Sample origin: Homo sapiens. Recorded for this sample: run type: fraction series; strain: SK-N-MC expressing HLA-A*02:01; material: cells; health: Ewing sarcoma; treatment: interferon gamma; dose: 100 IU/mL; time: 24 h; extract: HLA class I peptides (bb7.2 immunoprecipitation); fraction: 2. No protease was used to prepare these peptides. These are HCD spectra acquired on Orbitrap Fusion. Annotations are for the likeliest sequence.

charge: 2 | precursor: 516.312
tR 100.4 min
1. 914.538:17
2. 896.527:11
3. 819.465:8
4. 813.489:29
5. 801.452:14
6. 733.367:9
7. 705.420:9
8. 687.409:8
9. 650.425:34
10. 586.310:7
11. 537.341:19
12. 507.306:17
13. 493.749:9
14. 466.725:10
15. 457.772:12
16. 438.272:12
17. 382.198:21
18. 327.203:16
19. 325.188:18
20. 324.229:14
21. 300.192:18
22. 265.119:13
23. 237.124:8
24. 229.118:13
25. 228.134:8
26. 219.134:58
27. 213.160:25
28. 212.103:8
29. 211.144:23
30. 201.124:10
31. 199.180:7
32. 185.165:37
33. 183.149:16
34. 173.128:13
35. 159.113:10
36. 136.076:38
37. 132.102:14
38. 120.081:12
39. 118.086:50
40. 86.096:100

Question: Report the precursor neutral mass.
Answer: 1030.609 Da, where the mass equals 2 times (m/z − 1.00728).

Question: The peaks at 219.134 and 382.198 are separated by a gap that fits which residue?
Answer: A gap of 163.064 fits tyrosine (Y), residue mass 163.063.

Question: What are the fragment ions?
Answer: imm(L/I) 86.096; y1 118.086; imm(Y) 136.076; PL-CO internal 183.149; a2 185.165; y2-H2O 201.124; PL internal 211.144; NP internal 212.103; b2 213.160; y2 219.134; IN internal 228.134; YT-CO internal 237.124; YT internal 265.119; PLL internal 324.229; INP internal 325.188; b3 327.203; y3 382.198; INPL internal 438.272; prec-H2O++ 507.306; b5 537.341; b6 650.425; y6-H2O 687.409; y6 705.420; y7-H2O 801.452; b7 813.489; y7 819.465; b8-H2O 896.527; b8 914.538

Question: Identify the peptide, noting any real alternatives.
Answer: {"VINPLLYTV": 0.98}

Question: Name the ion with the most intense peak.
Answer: Peak m/z 86.096 -> imm(L/I): the immonium ion of leucine or isoleucine.

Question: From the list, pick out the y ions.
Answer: y1, y2, y3, y6 and y7.

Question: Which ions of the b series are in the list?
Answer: b2, b3, b5, b6, b7 and b8.